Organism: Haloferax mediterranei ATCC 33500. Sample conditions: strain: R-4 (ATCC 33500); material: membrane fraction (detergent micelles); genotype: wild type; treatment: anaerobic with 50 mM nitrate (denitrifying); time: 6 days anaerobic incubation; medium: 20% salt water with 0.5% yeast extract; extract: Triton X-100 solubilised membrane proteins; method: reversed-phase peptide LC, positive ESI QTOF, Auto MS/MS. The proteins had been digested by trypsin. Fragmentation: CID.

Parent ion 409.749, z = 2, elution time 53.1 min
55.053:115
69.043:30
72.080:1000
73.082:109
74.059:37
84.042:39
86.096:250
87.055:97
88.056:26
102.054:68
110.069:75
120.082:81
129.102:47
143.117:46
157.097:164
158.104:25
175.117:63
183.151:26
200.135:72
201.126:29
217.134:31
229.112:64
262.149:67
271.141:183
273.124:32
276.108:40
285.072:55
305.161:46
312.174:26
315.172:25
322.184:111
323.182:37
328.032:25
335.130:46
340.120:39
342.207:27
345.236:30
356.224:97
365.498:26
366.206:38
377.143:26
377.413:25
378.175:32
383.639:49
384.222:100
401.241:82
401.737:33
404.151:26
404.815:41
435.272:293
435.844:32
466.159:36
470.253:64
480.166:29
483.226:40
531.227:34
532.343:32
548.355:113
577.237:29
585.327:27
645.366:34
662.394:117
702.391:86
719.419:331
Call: VGNLIFR
How sure: 99%
Chemical formula: C38H63N11O9 | Monoisotopic mass: 817.4810 Da | Backbone bonds with an ion: 6 of 6 | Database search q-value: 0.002 | Species: Haloferax mediterranei | Termini: one end was not made by the enzyme | Order taken from the database: none
Ions assigned: V immonium at 72.080 | V immonium+i at 73.082 | L/I immonium at 86.096 | N immonium at 87.055 | F immonium at 120.082 | a2 at 129.102 | b2 at 157.097 | y1 at 175.117 | b3 at 271.141 | y2-NH3 at 305.161 | y2 at 322.184 | b4-H2O at 366.206 | b4 at 384.222 | prec-NH3^2 at 401.241 | y3 at 435.272 | y4 at 548.355 | y5-NH3 at 645.366 | y5 at 662.394 | y6-NH3 at 702.391 | y6 at 719.419